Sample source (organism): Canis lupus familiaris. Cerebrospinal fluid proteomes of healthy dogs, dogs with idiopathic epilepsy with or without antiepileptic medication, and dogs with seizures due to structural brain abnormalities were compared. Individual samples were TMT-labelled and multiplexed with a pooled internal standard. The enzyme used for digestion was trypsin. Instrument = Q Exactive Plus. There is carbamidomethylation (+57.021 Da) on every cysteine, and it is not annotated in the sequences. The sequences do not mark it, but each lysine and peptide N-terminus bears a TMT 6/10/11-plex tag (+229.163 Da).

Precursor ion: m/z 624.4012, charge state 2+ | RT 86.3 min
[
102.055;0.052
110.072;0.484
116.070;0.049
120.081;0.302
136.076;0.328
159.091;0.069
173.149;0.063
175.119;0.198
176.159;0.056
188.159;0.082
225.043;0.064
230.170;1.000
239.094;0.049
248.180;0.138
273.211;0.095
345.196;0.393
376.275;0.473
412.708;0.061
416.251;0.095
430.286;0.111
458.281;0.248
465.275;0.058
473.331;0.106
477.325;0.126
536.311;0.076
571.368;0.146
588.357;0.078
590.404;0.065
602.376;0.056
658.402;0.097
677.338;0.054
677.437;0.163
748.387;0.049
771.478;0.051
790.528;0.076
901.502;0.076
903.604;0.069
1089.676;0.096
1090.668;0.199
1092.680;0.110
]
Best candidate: DLISLTK, 0.99
Elemental formula: C51[13C]8H104N10[15N]2O16; Precursor error: -1.9 ppm; Explained intensity: 49%; Precursor neutral mass: 1246.788 Da; Stretches of unproven order: none
Interpreted peaks: 376.275 = y1+ +K | 477.325 = y2+ +T | 590.404 = y3+ +L | 677.437 = y4+ +S | 790.528 = y5+ +I | 903.604 = y6+ +L | 345.196 = b1+ +D | 458.281 = b2+ +L | 571.368 = b3+ +I | 658.402 = b4+ +S | 771.478 = b5+ +L | 430.286 = a2+ | 230.170 = intact tag